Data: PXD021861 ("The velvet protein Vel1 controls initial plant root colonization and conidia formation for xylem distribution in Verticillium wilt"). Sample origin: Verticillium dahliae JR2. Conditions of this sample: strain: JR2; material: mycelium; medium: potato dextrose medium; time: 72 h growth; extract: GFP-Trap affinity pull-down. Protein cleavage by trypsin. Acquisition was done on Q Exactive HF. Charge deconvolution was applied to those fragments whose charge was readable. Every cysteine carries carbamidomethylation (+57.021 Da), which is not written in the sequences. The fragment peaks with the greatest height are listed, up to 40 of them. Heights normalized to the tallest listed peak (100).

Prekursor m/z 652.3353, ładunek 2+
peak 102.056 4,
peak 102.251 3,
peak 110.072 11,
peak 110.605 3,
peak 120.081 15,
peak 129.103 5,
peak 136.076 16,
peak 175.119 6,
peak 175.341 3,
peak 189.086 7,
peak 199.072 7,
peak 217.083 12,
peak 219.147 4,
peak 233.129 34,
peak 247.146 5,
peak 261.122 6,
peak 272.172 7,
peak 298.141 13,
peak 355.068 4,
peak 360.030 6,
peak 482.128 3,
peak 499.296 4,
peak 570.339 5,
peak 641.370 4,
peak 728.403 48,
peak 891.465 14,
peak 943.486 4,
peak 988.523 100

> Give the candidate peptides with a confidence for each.
#1 DTVPYSAANLPR - 99%

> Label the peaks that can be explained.
ion	m/z
y_9	988.52
y_7	728.40
int(PY-CO)	233.13
imm. Y	136.08
y_8	891.47
b_3-H2O	298.14
b_2	217.08
b_2-H2O	199.07
y_2	272.17
a_2	189.09
int(PY)	261.12
y_1	175.12
y_5	570.34
y_6	641.37
y_4	499.30